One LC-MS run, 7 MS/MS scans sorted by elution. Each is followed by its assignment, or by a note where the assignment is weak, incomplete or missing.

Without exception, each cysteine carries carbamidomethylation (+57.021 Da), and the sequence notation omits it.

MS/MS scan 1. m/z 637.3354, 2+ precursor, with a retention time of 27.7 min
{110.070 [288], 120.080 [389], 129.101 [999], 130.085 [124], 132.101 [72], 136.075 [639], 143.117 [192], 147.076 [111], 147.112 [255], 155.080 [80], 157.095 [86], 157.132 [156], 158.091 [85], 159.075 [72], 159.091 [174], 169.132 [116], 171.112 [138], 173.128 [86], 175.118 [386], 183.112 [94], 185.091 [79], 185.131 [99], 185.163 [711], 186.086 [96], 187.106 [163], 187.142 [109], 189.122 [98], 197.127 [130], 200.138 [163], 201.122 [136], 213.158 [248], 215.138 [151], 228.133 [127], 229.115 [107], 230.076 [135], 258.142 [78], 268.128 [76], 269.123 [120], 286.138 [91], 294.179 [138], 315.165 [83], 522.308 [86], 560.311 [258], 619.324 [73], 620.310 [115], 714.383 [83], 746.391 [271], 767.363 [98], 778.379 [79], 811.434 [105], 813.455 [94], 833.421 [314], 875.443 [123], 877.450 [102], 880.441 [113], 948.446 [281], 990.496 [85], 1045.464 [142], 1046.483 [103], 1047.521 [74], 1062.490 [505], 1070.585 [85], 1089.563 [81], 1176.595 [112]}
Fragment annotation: 175.118 is y1 +R | 875.443 is y7 | 1089.563 is y9 +TI | 1176.595 is y10 +S | 185.091 is b2 +PS | 286.138 is b3 +T | 158.091 is y1-NH3 | 268.128 is b3-H2O | 157.095 is a2 | 258.142 is a3
Hits: {"PSTITEEEVLR": "75%", "other": "25%"}

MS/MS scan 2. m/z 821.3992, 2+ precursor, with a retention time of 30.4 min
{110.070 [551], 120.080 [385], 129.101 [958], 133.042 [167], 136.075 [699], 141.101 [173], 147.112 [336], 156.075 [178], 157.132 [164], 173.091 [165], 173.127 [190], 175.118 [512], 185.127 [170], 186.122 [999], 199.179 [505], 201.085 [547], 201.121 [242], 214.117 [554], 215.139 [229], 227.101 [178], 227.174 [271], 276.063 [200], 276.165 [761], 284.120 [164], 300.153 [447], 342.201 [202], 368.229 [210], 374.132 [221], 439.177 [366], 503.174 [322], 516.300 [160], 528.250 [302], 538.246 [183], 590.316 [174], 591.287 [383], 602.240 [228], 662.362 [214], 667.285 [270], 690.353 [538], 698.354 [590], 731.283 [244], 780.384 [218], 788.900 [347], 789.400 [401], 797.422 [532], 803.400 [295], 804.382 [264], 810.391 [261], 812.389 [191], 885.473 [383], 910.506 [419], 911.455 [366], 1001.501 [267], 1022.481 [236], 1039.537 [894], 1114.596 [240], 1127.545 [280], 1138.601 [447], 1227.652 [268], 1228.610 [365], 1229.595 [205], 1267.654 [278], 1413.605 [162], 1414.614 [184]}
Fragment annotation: 147.112 is y1 +K | 590.316 is y5 | 810.391 is y7 +GY | 911.455 is y8 +T | 1414.614 is y12 | 227.174 is b2 +IL | 342.201 is b3 +D | 129.101 is y1-H2O | 1022.481 is y9-H2O | 199.179 is a2 | 812.389 is prec-NH3^2+ | 133.042 is Imm-C(cam) | 136.075 is Imm-Y
Hits: {"ILDCVQ[Deamidated]TGYTLNDK via the M+1 peak": "55%", "ILDCVQTGYTLNDK via the M+2 peak": "20%", "other": "25%"}
Deamidation and a 13C precursor both add about 1 Da.

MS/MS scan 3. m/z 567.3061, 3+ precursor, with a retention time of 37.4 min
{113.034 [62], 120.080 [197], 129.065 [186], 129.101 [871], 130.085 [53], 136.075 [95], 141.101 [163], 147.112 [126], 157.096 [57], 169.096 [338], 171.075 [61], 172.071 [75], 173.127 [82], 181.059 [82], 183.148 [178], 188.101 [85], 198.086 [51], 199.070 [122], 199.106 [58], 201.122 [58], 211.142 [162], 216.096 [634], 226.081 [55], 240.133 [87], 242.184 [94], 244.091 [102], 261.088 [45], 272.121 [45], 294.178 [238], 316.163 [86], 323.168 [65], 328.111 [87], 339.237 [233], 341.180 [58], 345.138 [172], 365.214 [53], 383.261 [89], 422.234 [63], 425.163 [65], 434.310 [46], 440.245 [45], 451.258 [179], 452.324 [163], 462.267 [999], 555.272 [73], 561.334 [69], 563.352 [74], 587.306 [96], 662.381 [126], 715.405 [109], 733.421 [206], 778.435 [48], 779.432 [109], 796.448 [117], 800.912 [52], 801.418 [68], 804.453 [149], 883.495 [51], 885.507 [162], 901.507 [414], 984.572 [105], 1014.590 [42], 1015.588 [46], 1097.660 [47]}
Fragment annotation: 587.306 is y5 | 715.405 is y6 +K | 885.507 is y8 +GI | 984.572 is y9 +V | 1097.660 is y10 +I | 800.912 is y15^2+ | 157.096 is b2 +VG | 272.121 is b3 +D | 201.122 is y2-H2O | 129.101 is a2 | 801.418 is y15^2+ iso1
Hits: {"VGDAMEIVGIKPDRLS": "95%"}

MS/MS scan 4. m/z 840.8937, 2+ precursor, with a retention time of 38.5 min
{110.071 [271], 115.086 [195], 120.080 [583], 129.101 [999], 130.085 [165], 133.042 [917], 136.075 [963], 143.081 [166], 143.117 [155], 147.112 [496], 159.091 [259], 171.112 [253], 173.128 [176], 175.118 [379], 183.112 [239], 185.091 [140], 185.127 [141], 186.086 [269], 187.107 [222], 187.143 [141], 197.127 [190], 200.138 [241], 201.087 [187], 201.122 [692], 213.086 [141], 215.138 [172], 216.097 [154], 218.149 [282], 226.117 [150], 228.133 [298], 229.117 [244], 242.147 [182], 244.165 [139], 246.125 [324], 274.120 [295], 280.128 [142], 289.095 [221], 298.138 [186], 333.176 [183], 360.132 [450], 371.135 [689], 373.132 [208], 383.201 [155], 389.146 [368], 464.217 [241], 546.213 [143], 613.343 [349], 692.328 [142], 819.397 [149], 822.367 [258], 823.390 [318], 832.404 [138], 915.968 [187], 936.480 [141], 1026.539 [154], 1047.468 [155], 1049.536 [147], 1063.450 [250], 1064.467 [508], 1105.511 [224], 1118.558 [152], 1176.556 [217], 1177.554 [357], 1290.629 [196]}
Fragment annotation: 147.112 is y1 +K | 218.149 is y2 +A | 333.176 is y3 +D | 464.217 is y4 +M | 692.328 is y6 +DI | 1064.467 is y9 +N[Deamidated]QE | 1177.554 is y10 +L | 1290.629 is y11 +L | 229.117 is b2 +EV | 389.146 is b3 +C | 129.101 is y1-H2O | 130.085 is y1-NH3 | 200.138 is y2-H2O | 371.135 is b3-H2O | 201.122 is a2 | 373.132 is int(N[Deamidated]QE) | 133.042 is Imm-C(cam)
Hits: {"EVCLLN[Deamidated]QEDIMDAK via the M+2 peak": "75%", "EVCLLNQ[Deamidated]EDIMDAK via the M+2 peak": "15%"}

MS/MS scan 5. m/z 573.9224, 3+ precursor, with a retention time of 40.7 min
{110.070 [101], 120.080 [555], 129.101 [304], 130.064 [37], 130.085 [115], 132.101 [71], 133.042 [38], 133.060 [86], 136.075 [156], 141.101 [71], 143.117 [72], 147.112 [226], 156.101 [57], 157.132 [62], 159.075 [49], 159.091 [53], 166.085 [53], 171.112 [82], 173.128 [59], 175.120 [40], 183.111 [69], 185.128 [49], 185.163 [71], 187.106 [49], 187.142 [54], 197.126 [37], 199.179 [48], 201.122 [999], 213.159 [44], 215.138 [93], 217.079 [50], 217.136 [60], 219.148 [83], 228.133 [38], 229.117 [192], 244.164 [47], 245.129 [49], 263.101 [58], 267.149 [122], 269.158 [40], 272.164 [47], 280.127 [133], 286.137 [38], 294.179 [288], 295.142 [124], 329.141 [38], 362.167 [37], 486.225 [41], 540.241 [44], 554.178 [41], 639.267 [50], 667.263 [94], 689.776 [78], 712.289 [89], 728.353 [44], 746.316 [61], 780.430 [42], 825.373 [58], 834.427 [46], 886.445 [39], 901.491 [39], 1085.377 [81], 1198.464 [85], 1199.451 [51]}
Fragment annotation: 147.112 is y1 +K | 294.179 is y2 +F | 540.241 is y4 +MD | 712.289 is y6 +GD | 825.373 is y7 +L | 689.776 is y12^2+ | 746.316 is y13^2+ +L | 229.117 is b2 +DI | 129.101 is y1-H2O | 130.085 is y1-NH3 | 201.122 is a2 | 143.117 is int(LG-CO) | 171.112 is int(LG) | 263.101 is int(DF) | 286.137 is int(LGD) | 110.070 is Imm-H | 120.080 is Imm-F
Hits: {"DILGDEDHLGDMDFK": "99%"}

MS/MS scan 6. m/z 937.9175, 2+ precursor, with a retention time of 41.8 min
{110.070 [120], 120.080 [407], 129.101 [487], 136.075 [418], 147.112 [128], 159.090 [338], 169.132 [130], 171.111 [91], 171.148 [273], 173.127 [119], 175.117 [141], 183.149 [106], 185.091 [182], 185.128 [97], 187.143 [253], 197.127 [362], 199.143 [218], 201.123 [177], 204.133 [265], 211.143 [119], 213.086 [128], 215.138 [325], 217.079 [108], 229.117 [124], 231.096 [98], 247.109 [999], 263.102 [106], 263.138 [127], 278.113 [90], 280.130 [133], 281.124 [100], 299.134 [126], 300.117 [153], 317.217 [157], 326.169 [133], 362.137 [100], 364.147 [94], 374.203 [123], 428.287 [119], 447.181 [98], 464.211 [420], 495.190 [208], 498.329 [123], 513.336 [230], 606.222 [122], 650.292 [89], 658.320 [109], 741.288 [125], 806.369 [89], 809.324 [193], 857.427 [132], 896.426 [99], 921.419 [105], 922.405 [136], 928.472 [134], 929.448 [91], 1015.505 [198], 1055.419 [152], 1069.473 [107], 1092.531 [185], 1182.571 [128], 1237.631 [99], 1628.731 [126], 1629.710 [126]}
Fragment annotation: 247.109 is y2 +PM | 362.137 is y3 +D | 741.288 is y6 +HNQ | 1055.419 is y8 +WQ | 215.138 is b2 +IT | 1628.731 is b13 | 197.127 is b2-H2O | 326.169 is b3-H2O | 806.369 is b13-NH3^2+ | 187.143 is a2 | 364.147 is int(SEF) | 495.190 is int(HNQD) | 110.070 is Imm-H | 120.080 is Imm-F | 159.090 is Imm-W
Hits: {"ITESEFLWQHNQDPM": "65%", "other": "35%"}

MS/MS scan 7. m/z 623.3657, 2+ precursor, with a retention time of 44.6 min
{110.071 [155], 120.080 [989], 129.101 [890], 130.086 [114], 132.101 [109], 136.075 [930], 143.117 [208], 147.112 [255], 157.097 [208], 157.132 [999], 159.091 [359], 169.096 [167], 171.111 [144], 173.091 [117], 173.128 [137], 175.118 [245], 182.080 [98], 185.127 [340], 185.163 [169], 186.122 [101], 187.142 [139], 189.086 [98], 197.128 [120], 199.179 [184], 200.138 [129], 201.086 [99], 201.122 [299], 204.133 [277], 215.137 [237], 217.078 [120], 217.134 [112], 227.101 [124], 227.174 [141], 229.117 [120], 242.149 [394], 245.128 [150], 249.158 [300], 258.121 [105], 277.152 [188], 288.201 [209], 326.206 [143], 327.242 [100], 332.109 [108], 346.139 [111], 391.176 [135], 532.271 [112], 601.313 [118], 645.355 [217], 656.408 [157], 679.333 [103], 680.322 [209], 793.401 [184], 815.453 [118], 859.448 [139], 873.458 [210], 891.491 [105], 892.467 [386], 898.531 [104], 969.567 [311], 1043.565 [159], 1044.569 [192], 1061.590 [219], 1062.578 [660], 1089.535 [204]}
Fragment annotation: 147.112 is y1 +K | 204.133 is y2 +G | 679.333 is y6 | 891.491 is y8 +VI | 1061.590 is y10 +GL | 185.127 is b2 +AI | 242.149 is b3 +G | 815.453 is b8 | 129.101 is y1-H2O | 130.086 is y1-NH3 | 186.122 is y2-H2O | 1044.569 is y10-NH3 | 157.132 is a2
Hits: {"AIGLVIPELNGK with a sodium ion in place of a proton (+21.982 Da); the site is not settled": "90%"}

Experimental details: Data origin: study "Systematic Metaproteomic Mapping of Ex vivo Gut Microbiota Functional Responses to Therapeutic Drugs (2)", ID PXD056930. Conditions of this sample: organism: human gut metagenome; material: feces (ex vivo cultured gut microbiota). The proteins had been digested by trypsin. Spectra were acquired by HCD fragmentation; the instrument was Orbitrap Exploris 480.